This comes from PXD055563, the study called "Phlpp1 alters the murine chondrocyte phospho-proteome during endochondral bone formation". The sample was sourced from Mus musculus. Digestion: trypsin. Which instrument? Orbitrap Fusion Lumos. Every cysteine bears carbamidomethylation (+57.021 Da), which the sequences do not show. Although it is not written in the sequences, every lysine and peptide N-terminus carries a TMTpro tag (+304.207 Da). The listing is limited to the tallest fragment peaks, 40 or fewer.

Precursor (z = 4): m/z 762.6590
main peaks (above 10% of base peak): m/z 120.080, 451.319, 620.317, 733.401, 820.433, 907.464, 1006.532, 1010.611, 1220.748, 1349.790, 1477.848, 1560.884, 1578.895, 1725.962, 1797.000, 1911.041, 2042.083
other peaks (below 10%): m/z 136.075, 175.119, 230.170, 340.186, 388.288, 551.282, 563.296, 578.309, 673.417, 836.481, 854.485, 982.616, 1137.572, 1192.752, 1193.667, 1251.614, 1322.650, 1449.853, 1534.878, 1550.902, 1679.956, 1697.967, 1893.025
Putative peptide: GSEKPLEQTFANMVSSLGSGMIR [99%]
Modified residues: only the fixed ones; Molecular formula: C119[13C]14H221N31[15N]4O41S2; Monoisotopic mass: 3046.6077 Da; Intensity explained: 91%; Backbone bonds with an ion: 16 of 22; Protein match: Phosphatidylinositol-3-phosphatase SAC1 (Sacm1l, Q9EP69); Organism: Mus musculus; Measured neutral mass: 3046.607 Da; Order not fixed by the main ion series: G1-E3, P5-L6, S19-I22
Peak labels:
b4+	1010.611
y9+	907.464
b7+	1349.790
b9-H2O+	1560.884
b9+	1578.895
y6+	620.317
b8+	1477.848
b6+	1220.748
b12+	1911.041
y10+	1006.532
b13+	2042.083
F immonium	120.080
y8+	820.433
b11+	1797.000
b10+	1725.962
y7+	733.401
y12+	1251.614
y1+	175.119
b10-H2O++	854.485
a6+	1192.752
a10+	1697.967
y5+	563.296
a4+	982.616
y11+	1137.572
int(PLE)	340.186
a8+	1449.853
y13+	1322.650
a9+	1550.902
b12-H2O+	1893.025
b3+	578.309